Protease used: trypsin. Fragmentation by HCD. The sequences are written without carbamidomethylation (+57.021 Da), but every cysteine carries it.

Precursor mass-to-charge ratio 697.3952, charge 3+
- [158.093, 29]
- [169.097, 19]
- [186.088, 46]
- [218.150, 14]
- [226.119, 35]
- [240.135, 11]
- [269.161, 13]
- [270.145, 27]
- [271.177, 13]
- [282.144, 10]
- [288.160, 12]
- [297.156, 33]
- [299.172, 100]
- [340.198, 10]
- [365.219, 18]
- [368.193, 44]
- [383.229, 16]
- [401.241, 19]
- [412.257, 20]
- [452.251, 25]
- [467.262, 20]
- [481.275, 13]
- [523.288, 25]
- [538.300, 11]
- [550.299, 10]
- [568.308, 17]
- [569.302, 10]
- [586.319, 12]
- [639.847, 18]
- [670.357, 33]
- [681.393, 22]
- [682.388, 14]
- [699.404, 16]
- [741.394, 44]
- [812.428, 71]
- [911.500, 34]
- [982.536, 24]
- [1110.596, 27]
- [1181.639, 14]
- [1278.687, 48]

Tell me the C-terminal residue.
Residue: lysine (K).

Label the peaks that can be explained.
218.150: y2
365.219: y3
452.251: y4
523.288: y5
670.357: y6
741.394: y7
812.428: y8
911.500: y9
982.536: y10
1110.596: y12
1181.639: y13
1278.687: y14
639.847: y14^2
186.088: b2
299.172: b3
412.257: b4
586.319: b6
699.404: b7
282.144: b3-NH3
481.275: b5-H2O
568.308: b6-H2O
681.393: b7-H2O
158.093: a2
271.177: a3
169.097: internal PA
226.119: internal PAG
297.156: internal PAGA
368.193: internal PAGAA
401.241: internal IISS
467.262: internal PAGAAV

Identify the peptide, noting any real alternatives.
NAIISSLIPAGAAVAAFASFAK, probability 99%

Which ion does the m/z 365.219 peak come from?
The peak at m/z 365.219 belongs to y3, i.e. the last 3 residues (FAK), charge 1+.